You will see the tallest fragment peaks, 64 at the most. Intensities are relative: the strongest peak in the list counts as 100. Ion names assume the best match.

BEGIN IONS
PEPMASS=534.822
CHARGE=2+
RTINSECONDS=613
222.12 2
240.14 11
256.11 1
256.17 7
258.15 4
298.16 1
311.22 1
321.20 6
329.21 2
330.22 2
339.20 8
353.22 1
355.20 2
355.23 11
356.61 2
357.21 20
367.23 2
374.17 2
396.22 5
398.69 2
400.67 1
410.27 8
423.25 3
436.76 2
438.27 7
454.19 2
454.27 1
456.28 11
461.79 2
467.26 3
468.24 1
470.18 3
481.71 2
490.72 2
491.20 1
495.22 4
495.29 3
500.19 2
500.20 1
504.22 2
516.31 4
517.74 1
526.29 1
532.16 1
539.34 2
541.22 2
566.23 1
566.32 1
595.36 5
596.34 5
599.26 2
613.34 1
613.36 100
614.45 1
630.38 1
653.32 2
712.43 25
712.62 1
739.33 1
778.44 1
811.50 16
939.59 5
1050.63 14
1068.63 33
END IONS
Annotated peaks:
516.31 y5
613.36 y6 +P
712.43 y7 +V
811.50 y8 +V
939.59 y9 +K
258.15 b2 +EK
357.21 b3 +V
456.28 b4 +V
596.34 y6-NH3
461.79 y9-NH3++
240.14 b2-H2O
339.20 b3-H2O
438.27 b4-H2O
353.22 b7-H2O++
1068.63 parent
367.23 VPGL internal
396.22 PGLQ internal
Best candidate: EKVVPGLQAK (0.99)
Modifications: none
Share of listed intensity explained: 68%
Bond coverage: 5 of 9
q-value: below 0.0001
Organism: Akkermansia muciniphila
Measured neutral mass: 1067.629 Da

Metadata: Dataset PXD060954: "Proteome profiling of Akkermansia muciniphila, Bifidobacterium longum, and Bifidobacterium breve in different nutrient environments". Sample from Akkermansia muciniphila ATCC BAA-835. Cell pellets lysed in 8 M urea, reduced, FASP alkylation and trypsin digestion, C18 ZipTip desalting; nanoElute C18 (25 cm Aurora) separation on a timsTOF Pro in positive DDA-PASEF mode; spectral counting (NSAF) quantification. Recorded for this sample: strain: ATCC BAA-835; treatment: monoculture; medium: BHI base medium; material: cell pellet; time: 24 h. enzyme=trypsin. Acquisition instrument: timsTOF Pro.